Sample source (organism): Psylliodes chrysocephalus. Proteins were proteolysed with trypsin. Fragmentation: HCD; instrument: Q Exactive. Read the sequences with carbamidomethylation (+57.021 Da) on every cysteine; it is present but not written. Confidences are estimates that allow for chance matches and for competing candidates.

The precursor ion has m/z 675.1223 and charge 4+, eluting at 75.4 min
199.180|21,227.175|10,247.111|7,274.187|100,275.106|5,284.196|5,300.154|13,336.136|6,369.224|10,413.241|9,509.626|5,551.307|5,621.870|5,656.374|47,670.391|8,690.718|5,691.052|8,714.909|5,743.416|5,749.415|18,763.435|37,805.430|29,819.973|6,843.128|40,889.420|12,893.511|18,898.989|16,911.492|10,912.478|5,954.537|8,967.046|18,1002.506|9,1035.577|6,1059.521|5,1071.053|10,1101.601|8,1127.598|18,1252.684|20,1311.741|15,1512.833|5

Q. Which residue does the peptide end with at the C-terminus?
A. Arginine (R).

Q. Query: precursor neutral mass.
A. The m/z less the proton mass (1.00728), all multiplied by 4, is 2696.460 Da.

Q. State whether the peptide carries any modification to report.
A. No.

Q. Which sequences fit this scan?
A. AVIGEGTHFFIPWVQRPIIFDVR
Conf.: near certain

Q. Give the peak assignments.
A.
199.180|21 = n/a,227.175|10 = n/a,247.111|7 = n/a,274.187|100 = y2,275.106|5 = n/a,284.196|5 = b3,300.154|13 = internal-IGE,336.136|6 = n/a,369.224|10 = n/a,413.241|9 = n/a,509.626|5 = n/a,551.307|5 = n/a,621.870|5 = y10++,656.374|47 = n/a,670.391|8 = n/a,690.718|5 = y16+++,691.052|8 = y16+++ isotope,714.909|5 = y11++,743.416|5 = y18+++,749.415|18 = n/a,763.435|37 = y12++,805.430|29 = y20+++,819.973|6 = y13++,843.128|40 = y21+++,889.420|12 = n/a,893.511|18 = y14++,898.989|16 = n/a,911.492|10 = n/a,912.478|5 = n/a,954.537|8 = n/a,967.046|18 = y15++,1002.506|9 = n/a,1035.577|6 = y16++,1059.521|5 = b10,1071.053|10 = n/a,1101.601|8 = n/a,1127.598|18 = n/a,1252.684|20 = n/a,1311.741|15 = n/a,1512.833|5 = n/a
Another precursor seems to contribute: ILGELWPLFGGELTKPPR/3 at m/z 675.05, with b2 227.175, y3 369.224, b4 413.241, y9 954.537, y10 1101.601, y12 1311.741